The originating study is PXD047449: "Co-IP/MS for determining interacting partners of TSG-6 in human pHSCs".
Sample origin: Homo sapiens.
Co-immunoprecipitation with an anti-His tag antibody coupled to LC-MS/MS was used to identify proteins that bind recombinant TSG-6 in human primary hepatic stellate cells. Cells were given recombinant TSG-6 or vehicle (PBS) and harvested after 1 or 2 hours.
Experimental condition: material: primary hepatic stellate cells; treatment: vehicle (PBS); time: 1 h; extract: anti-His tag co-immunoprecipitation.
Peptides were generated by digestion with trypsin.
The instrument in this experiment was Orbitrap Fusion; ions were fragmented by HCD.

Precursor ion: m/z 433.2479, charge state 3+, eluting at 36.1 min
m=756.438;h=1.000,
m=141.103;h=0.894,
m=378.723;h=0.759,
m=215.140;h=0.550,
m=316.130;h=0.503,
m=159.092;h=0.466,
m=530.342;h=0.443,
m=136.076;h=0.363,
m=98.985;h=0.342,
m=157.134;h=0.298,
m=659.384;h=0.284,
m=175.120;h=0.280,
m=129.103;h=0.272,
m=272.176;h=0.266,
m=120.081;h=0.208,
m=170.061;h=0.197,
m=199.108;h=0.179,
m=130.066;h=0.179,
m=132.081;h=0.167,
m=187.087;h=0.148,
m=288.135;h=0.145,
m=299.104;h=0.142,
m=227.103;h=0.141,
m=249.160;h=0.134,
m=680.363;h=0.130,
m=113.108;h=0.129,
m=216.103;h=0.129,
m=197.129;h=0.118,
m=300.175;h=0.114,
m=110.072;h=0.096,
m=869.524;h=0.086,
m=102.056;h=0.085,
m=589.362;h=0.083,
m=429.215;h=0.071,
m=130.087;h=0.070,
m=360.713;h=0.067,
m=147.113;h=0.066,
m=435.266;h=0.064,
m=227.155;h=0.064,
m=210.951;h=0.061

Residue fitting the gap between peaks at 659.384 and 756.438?
Measured gap 97.054 versus residue mass 97.053: a match to proline (P).

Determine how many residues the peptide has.
11 amino acid residues.

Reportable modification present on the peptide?
No, nothing to report.

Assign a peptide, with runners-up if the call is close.
  IWEIPEGGLKR, probability 98%

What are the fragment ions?
102.056 E immonium, 159.092 W immonium, 175.120 y1, 272.176 a2, 300.175 b2, 378.723 y7++, 429.215 b3, 435.266 y8++, 530.342 y5, 659.384 y6, 756.438 y7, 869.524 y8

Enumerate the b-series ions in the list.
b2 and b3.